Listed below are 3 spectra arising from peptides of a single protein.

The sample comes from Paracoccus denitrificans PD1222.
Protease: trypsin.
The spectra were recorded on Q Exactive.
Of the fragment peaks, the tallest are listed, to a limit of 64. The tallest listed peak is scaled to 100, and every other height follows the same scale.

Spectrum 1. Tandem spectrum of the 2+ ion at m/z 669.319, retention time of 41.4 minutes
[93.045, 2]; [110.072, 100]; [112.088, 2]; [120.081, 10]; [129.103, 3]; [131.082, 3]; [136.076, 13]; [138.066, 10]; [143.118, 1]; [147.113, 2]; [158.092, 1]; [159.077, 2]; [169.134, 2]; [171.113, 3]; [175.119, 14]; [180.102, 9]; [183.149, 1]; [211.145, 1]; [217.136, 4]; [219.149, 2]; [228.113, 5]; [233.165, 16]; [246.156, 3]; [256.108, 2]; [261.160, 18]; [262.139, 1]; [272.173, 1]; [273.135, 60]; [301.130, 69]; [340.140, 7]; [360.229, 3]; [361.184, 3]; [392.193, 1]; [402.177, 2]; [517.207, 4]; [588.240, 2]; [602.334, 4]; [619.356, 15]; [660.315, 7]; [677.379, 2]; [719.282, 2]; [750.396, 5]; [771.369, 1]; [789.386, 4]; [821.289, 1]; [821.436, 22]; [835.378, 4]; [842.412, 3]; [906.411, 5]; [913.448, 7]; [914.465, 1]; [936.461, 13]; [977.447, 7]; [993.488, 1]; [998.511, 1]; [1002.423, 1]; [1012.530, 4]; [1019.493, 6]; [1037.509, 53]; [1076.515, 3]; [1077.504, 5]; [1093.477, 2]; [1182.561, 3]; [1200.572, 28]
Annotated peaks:
110.07,Imm-H
301.13,b2
273.14,a2
1037.51,y9
1200.57,y10
821.44,y7
619.36,y5
175.12,y1
136.08,Imm-Y
936.46,y8
660.32,p-H2O++
1019.49,y9-H2O
750.40,y6
602.33,y5-NH3
517.21,b4
246.16,y2
1182.56,y10-H2O
588.24,b5
719.28,b6
112.09,Imm-R-NH3
402.18,b3
158.09,y1-NH3
392.19,y3-NH3
211.15,PL internal
183.15,PL-CO internal
Top hit: HYTDAMPLYAR (0.99)

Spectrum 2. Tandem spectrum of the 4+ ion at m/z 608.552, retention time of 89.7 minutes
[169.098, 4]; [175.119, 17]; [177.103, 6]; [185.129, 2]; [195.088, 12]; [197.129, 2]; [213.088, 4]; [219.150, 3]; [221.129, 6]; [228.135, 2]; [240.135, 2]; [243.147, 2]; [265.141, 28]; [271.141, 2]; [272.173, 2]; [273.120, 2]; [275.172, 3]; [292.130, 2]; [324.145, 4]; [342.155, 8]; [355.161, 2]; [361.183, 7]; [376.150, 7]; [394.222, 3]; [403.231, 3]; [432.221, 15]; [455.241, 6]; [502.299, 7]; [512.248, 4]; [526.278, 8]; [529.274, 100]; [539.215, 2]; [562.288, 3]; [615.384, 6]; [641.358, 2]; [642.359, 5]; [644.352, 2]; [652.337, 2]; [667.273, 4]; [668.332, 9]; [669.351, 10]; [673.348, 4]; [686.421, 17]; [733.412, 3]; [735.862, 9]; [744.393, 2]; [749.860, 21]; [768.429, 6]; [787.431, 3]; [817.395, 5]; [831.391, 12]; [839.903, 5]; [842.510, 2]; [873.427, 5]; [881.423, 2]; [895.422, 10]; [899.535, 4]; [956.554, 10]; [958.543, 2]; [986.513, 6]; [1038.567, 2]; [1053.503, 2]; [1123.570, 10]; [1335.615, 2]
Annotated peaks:
529.27,y5
265.14,y5++
749.86,b13++
175.12,y1
432.22,y4
195.09,b2
831.39,b14++
895.42,b15++
1123.57,b10
668.33,b12++
342.16,b3
526.28,b5
361.18,y3
376.15,PDY internal
986.51,b9
455.24,b4
642.36,y6
873.43,b8
673.35,b6
169.10,PA internal
512.25,y5-NH3
213.09,PD internal
324.15,b3-H2O
667.27,PDYYQ internal
562.29,b10++
355.16,PAAD internal
240.14,PAA internal
539.22,PDYY internal
273.12,y2-NH3
185.13,LA internal
292.13,YQ internal
Top hit: HGFLAFAEIHPDYYQIPAADR (0.99)

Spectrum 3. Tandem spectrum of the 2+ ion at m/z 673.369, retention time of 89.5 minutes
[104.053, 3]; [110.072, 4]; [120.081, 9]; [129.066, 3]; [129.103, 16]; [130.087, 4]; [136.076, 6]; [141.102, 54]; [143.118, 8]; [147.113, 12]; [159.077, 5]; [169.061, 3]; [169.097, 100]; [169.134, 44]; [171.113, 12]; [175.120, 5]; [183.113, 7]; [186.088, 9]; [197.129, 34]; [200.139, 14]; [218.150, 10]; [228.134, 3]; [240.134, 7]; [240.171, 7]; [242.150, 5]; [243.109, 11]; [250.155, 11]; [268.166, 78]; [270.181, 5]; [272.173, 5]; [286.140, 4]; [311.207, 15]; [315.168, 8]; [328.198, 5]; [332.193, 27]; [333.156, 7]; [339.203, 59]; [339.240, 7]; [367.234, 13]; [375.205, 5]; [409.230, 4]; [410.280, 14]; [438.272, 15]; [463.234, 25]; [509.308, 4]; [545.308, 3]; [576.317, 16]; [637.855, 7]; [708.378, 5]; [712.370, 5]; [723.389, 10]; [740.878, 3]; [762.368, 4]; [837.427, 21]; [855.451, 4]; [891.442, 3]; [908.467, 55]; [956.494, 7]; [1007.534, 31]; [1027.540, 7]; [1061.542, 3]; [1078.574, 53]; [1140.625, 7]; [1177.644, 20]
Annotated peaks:
169.10,b2
268.17,b3
339.20,b4
908.47,y8
141.10,a2
1078.57,y10
169.13,PV-CO internal
197.13,PV internal
1007.53,y9
332.19,y3
463.23,y4
837.43,y7
1177.64,y11
576.32,y5
129.10,y1-H2O
438.27,b5
311.21,a4
200.14,y2-H2O
410.28,a5
367.23,PVAV internal
147.11,y1
171.11,VA internal
250.16,b3-H2O
218.15,y2
723.39,y6
120.08,Imm-F
186.09,AN internal
315.17,y3-NH3
143.12,VA-CO internal
240.17,a3
333.16,ANF internal
637.86,y12++
242.15,AVA internal
375.21,NFL internal
270.18,VAV internal
130.09,y1-NH3
509.31,b6
1061.54,y10-NH3
104.05,Imm-M
891.44,y8-NH3
Top hit: APVAVANFLMNAK (0.99)

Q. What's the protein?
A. Ribonuclease E (rne, A1B6A5).

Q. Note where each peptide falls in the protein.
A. HGFLAFAEIHPDYYQIPAADR (66-86), HYTDAMPLYAR (378-388), APVAVANFLMNAK (563-575).

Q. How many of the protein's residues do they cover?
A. covered=45; length=869 residues; coverage=5%